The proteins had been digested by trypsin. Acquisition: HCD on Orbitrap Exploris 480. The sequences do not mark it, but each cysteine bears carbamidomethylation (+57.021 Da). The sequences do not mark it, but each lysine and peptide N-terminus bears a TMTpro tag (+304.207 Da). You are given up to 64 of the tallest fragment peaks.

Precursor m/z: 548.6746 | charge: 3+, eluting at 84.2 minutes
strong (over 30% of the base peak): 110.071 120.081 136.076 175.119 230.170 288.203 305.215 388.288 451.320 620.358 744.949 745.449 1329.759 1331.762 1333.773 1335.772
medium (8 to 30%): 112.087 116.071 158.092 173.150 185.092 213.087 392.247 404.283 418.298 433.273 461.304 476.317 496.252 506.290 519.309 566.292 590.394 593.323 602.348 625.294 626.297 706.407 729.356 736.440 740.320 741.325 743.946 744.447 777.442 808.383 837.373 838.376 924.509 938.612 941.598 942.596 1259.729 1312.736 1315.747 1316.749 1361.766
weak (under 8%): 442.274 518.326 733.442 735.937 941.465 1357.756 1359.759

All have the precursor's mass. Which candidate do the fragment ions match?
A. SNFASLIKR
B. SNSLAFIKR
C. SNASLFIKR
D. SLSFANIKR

Option B. Count the b and y ions that match: 4 for A, 8 for B, 5 for C and 3 for D.

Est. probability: 0.99
Peak assignments: 112.087: R-NH3 immonium; 120.081: F immonium; 158.092: y1-NH3; 175.119: y1; 305.215: whole tag; 392.247: b1; 506.290: b2; 590.394: y2-NH3; 593.323: b3; 706.407: b4; 777.442: b5; 924.509: b6; 938.612: y5
Looks chimeric with: VDTIAPDESFSR [z=3] - 496.252: y4; 519.309: b2; 620.358: b3; 625.294: y5; 733.442: b4; 740.320: y6; 837.373: y7